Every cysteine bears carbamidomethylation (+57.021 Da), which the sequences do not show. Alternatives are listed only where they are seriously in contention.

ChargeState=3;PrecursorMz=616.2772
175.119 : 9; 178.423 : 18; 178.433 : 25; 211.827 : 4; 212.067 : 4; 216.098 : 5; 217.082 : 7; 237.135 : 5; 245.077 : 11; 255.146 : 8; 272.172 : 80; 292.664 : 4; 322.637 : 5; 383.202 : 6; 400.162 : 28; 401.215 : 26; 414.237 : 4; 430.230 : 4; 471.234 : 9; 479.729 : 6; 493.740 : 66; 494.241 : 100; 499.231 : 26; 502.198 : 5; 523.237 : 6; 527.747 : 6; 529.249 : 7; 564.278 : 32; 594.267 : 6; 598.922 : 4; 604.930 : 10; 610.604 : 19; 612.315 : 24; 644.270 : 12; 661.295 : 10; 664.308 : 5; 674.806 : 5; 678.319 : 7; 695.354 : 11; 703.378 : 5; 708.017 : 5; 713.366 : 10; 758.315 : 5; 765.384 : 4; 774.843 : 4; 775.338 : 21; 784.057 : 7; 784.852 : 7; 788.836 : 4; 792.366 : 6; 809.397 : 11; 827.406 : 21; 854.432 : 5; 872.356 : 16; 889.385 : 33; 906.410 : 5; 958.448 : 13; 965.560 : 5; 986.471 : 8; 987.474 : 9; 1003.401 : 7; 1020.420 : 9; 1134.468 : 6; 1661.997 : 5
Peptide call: unknown

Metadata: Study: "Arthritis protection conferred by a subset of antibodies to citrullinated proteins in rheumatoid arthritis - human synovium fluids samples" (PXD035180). The biological source of the sample is Homo sapiens. Synovial fluid from rheumatoid arthritis patients was subjected to immunoprecipitation with monoclonal anti-citrullinated protein antibodies (E4, L2, and the non-citrulline-binding mutant E4m) to identify captured proteins. Conditions of this sample: material: synovial fluid, immunoprecipitated; clinical group: rheumatoid arthritis. The peptides result from digestion with trypsin. MS/MS on Orbitrap Fusion Lumos, fragmentation by HCD.